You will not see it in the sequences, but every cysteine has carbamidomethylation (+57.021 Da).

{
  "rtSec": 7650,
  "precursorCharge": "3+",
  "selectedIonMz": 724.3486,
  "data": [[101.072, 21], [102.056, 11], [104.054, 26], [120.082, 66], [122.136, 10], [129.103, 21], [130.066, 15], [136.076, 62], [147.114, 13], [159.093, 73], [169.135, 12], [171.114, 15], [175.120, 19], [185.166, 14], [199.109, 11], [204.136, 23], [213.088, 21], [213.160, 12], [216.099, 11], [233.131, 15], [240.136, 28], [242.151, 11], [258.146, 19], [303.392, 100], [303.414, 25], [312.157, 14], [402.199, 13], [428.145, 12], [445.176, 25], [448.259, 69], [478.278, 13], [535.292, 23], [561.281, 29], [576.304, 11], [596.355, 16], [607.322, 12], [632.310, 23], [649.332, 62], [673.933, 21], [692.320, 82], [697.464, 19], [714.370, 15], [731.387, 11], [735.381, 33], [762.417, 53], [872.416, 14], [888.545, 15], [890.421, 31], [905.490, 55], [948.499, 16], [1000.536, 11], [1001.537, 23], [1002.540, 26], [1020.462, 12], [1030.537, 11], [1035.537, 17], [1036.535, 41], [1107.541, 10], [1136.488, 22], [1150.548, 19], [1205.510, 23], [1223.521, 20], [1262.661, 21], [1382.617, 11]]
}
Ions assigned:
y1 +K: 147.114
y2 +G: 204.136
y4 +PF: 448.259
y5 +S: 535.292
y6 +N: 649.332
y7 +I: 762.417
y8 +W: 948.499
y9 +S: 1035.537
y10 +D: 1150.548
b4: 561.281
b5 +M: 692.320
b7 +PT: 890.421
b9 +MD: 1136.488
b10 +S: 1223.521
y1-H2O: 129.103
y6-NH3: 632.310
b7-H2O: 872.416
b10-H2O: 1205.510
int(PT-CO): 171.114
int(PT): 199.109
int(PTMD): 445.176
imm(Q): 101.072
imm(E): 102.056
imm(M): 104.054
imm(F): 120.082
imm(W): 159.093
Likeliest peptide: FRQEMPTMDSWINSPFGK (prob. 0.90)
Calculated mass: 2169.9976 Da; Error: +12.1 ppm; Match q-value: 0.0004; Taxon: Drosophila melanogaster; Order not shown by the fragments: F1-E4, P6-T7, P15-F16

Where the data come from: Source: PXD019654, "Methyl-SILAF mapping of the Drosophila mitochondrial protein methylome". Derived from Drosophila melanogaster. enzyme=trypsin. Fragmentation was done with HCD.